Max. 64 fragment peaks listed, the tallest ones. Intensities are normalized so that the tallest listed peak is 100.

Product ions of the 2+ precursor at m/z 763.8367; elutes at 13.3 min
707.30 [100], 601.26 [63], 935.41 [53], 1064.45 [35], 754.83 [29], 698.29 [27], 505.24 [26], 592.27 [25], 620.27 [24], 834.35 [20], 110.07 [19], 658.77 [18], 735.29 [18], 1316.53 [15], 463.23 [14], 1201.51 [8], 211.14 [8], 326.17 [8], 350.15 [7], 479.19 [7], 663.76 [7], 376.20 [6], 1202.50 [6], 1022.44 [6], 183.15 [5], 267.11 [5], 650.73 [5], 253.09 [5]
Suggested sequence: IPDHETVDDESNR
Posterior probability: 99%
Other possibilities: none found
Modified residues: none
Chemical formula: C61H95N19O27
Calculated monoisotopic mass: 1525.6645 Da
Intensity explained: 97%
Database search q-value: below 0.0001
From protein: Ataxin-2 C-terminal domain-containing protein (NEZAVI_LOCUS3983, A0A9P0H3U5)
Position in protein: 3-15
Species: Nezara viridula
Neutral mass: 1525.659 Da
Annotated peaks: {"376.20": "y3+", "505.24": "y4+", "620.27": "y5+", "735.29": "y6+", "834.35": "y7+", "935.41": "y8+", "1064.45": "y9+", "1201.51": "y10+", "601.26": "y10++", "1316.53": "y11+", "658.77": "y11++", "707.30": "y12++", "211.14": "b2+", "326.17": "b3+", "463.23": "b4+", "592.27": "b5+", "1022.44": "b9+", "698.29": "y12-H2O++", "183.15": "a2+", "754.83": "precursor-H2O++", "253.09": "internal DH", "267.11": "internal HE", "350.15": "internal PDH", "479.19": "internal PDHE", "110.07": "imm. H"}

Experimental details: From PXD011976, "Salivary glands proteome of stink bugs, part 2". The biological source of the sample is Nezara viridula. Conditions of this sample: material: salivary glands; sex and stage: mature female; extract: soluble protein extract, trypsin digest. Enzyme: trypsin. Instrument: Q Exactive Plus.